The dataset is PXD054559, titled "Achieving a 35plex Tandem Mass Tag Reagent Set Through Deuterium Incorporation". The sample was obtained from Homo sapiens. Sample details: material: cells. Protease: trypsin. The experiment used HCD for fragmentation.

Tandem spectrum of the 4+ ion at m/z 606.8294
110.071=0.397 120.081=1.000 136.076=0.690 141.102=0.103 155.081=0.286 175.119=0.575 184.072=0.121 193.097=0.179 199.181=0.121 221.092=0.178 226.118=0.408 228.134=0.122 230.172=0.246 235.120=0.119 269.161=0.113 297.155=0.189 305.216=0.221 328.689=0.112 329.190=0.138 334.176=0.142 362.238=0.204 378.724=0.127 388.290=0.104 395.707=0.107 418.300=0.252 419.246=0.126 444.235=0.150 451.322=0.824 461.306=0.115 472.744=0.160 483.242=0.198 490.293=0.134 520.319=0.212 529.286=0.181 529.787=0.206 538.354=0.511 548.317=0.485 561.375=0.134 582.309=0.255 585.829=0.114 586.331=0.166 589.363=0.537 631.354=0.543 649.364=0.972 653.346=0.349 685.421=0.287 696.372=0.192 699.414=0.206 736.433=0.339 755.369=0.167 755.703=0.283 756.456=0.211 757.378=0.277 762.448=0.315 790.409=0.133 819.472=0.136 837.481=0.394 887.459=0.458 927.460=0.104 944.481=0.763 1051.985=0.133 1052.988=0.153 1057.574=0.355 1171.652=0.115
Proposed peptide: [+304.2071]-GWTLNSAGYLLGPHAVGNHR
Confidence in the match: 99%
Competing matches: -
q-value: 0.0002
From protein: Galanin peptides (GAL, P22466)
Measured neutral mass: 2423.288 Da
Stretches of unproven order: N5-Y9, G17-H19
Matched peaks: 110.07 = imm H | 136.08 = imm Y | 155.08 = internal GP | 175.12 = y1 | 193.10 = internal GY-CO | 221.09 = internal GY | 228.13 = internal LN | 235.12 = internal PH | 305.22 = intact tag | 334.18 = internal GYL | 362.24 = b1 | 395.71 = y7²⁺ | 444.24 = y8²⁺ | 472.74 = y9²⁺ | 483.24 = y4 | 520.32 = a2 | 529.29 = y10²⁺ | 529.79 = y10²⁺+i | 548.32 = b2 | 582.31 = y5 | 585.83 = y11²⁺ | 586.33 = y11²⁺+i | 631.35 = b3-H2O | 649.36 = b3 | 653.35 = y6 | 762.45 = b4 | 790.41 = y7 | 887.46 = y8 | 927.46 = y9-NH3 | 944.48 = y9 | 1057.57 = y10
Likely co-fragmented peptide: [+304.2071]-AGGVFTPGAAFSK[+304.2071], 3+, precursor 606.69. Ions: 451.32 = y1 | 490.29 = b3 | 538.35 = y2 | 589.36 = b4 | 685.42 = y3 | 736.43 = b5 | 756.46 = y4 | 837.48 = b6